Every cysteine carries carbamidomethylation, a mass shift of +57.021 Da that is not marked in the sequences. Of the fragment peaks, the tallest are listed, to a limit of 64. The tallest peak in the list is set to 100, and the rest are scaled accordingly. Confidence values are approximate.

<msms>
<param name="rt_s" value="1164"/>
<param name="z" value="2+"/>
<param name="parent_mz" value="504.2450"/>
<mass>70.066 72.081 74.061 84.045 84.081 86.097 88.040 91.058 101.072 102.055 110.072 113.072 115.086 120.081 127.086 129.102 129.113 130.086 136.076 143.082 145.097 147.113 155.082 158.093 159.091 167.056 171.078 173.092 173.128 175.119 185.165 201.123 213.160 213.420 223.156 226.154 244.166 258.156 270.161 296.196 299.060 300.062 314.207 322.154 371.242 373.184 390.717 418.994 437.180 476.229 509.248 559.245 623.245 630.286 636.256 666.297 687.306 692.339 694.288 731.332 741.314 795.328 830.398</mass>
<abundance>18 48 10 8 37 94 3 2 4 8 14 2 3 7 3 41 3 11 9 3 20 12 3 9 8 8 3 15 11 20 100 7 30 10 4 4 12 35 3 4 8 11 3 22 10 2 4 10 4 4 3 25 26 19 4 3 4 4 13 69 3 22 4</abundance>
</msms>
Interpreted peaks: {"V immonium": 72.081, "T immonium": 74.061, "E-H2O immonium": 84.045, "L/I immonium": 86.097, "D immonium": 88.040, "E immonium": 102.055, "R immonium": 129.113, "internal TA-CO": 145.097, "internal TA-H2O": 155.082, "y(1)-NH3": 158.093, "internal TA": 173.092, "internal VT-CO": 173.128, "y(1)": 175.119, "a(2)": 185.165, "internal VT": 201.123, "b(2)": 213.160, "y(2)-CH4SO": 258.156, "b(3)-H2O": 296.196, "b(3)": 314.207, "y(2)": 322.154, "y(3)-CH4SO": 373.184, "y(3)": 437.180, "y(5)-CH4SO": 559.245, "y(5)": 623.245, "y(6)-CH4SO": 630.286, "y(6)": 694.288, "y(7)-CH4SO": 731.332, "y(7)": 795.328, "y(8)-CH4SO": 830.398}
Candidate sequences:
1) LVTAGEDM(+15.99)R (confidence 0.99)
Molecular formula: C40H70N12O16S
Calculated monoisotopic mass: 1006.4753 Da
Bonds covered: 6 of 8
Protein: Actin-interacting protein 1 (DPMN_067176, A0A9D4BL51)
Protein positions: 163-171
Protein's organism: Dreissena polymorpha
Observed mass: 1006.475 Da

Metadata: Species of origin: Dreissena polymorpha. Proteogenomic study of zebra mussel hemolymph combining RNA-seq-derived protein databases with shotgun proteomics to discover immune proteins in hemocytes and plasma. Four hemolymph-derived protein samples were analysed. Proteins were cut into peptides with trypsin. For these measurements the instrument was Q Exactive.